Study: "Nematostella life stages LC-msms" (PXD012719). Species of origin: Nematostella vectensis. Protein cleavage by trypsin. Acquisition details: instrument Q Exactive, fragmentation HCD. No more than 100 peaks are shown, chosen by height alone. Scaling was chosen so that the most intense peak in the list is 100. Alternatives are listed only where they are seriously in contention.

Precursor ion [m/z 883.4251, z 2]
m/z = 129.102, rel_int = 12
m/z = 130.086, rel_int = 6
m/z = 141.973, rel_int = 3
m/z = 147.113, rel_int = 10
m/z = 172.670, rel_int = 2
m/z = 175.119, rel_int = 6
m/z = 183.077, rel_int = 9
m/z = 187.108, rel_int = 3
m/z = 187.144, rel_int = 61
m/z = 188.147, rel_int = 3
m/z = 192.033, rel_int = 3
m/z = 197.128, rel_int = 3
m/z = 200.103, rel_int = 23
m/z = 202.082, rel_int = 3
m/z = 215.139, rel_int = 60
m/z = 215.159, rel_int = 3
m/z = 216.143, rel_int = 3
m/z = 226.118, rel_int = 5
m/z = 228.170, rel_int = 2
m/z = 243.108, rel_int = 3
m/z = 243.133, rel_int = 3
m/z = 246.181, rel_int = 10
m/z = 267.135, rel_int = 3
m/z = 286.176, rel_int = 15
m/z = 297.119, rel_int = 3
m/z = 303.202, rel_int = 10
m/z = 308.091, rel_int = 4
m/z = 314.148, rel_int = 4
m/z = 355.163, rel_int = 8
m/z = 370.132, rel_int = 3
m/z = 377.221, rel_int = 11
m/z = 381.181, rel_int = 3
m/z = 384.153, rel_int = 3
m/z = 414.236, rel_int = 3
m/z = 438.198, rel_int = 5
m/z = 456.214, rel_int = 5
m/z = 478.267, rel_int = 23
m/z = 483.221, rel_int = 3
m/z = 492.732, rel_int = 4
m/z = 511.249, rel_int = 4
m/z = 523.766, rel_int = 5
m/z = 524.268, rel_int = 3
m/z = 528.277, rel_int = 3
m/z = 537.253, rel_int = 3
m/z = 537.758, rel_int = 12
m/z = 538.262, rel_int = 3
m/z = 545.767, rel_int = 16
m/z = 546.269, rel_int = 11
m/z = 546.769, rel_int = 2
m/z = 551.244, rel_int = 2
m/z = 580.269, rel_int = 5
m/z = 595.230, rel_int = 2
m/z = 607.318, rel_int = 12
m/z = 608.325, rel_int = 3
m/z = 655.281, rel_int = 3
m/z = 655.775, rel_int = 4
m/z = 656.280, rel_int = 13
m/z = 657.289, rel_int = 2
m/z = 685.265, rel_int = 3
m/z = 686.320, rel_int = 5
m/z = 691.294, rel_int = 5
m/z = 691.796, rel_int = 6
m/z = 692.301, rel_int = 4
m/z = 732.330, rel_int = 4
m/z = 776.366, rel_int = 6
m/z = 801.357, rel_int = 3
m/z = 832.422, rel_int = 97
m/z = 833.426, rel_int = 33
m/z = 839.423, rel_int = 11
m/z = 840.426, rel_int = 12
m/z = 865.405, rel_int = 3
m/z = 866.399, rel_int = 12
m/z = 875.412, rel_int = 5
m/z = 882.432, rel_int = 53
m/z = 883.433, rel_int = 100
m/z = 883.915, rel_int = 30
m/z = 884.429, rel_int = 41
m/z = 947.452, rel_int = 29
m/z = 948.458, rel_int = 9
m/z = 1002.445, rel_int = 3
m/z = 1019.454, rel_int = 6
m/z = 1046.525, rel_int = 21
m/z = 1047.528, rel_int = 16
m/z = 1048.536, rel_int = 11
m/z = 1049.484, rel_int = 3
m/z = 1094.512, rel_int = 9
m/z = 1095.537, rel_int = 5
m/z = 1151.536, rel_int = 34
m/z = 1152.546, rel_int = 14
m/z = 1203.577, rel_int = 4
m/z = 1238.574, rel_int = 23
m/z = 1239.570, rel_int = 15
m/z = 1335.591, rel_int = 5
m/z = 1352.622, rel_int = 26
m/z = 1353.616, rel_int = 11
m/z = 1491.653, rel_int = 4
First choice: TLAQNSGFDPQETMVK
Certainty: 99%
Theoretical neutral mass: 1764.8352 Da | Precursor mass error: +0.2 ppm | Share of listed intensity explained: 54% | Cleavages seen: 13 of 15 | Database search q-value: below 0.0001 | Species: Nematostella vectensis | Precursor neutral mass: 1764.836 Da
Identified fragments:
* 129.102 = y1-H2O
* 130.086 = y1-NH3
* 147.113 = y1
* 187.144 = a2
* 188.147 = a2 isotope
* 197.128 = b2-H2O
* 200.103 = internal AQ
* 202.082 = internal NS
* 215.139 = b2
* 216.143 = b2 isotope
* 226.118 = internal PQ
* 228.170 = y2-H2O
* 243.108 = internal QN
* 246.181 = y2
* 286.176 = b3
* 314.148 = internal AQN
* 355.163 = internal PQE
* 377.221 = y3
* 414.236 = b4
* 478.267 = y4
* 511.249 = b5-NH3
* 528.277 = b5
* 607.318 = y5
* 608.325 = y5 isotope
* 686.320 = internal PQETMV
* 732.330 = y13-NH3^2
* 776.366 = y14^2
* 832.422 = y7
* 833.426 = y7 isotope
* 947.452 = y8
* 948.458 = y8 isotope
* 1094.512 = y9
* 1151.536 = y10
* 1152.546 = y10 isotope
* 1238.574 = y11
* 1239.570 = y11 isotope
* 1335.591 = y12-NH3
* 1352.622 = y12
* 1353.616 = y12 isotope